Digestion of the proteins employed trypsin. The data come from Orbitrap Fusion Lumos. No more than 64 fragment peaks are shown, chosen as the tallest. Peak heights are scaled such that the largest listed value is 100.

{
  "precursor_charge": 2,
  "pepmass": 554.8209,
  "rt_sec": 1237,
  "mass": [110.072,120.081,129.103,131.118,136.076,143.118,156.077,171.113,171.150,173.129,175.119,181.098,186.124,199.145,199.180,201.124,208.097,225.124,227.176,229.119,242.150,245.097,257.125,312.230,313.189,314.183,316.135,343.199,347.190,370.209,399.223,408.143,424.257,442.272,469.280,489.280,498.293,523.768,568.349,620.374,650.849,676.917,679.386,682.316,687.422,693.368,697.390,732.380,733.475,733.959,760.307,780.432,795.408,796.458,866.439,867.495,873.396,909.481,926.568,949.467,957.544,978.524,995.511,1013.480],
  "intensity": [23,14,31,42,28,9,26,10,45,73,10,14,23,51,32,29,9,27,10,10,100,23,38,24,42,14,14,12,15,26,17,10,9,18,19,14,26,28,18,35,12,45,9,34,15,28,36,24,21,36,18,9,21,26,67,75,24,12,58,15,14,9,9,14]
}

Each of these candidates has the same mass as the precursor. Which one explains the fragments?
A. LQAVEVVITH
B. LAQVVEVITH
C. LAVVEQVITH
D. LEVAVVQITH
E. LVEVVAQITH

Answer A: LQAVEVVITH. The matched b and y ions number 10 for A, 7 for B, 4 for C, 3 for D and 3 for E.

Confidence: 99%
Marked peaks: 242.150 [b2] | 867.495 [y8] | 313.189 [b3] | 257.125 [y2] | 697.390 [y6] | 225.124 [b2-NH3] | 370.209 [y3] | 156.077 [y1] | 796.458 [y7] | 312.230 [VVI internal] | 110.072 [immonium H] | 469.280 [y4] | 568.349 [y5] | 399.223 [AVEV internal] | 489.280 [y9-H2O^2] | 978.524 [y9-NH3] | 679.386 [y6-H2O]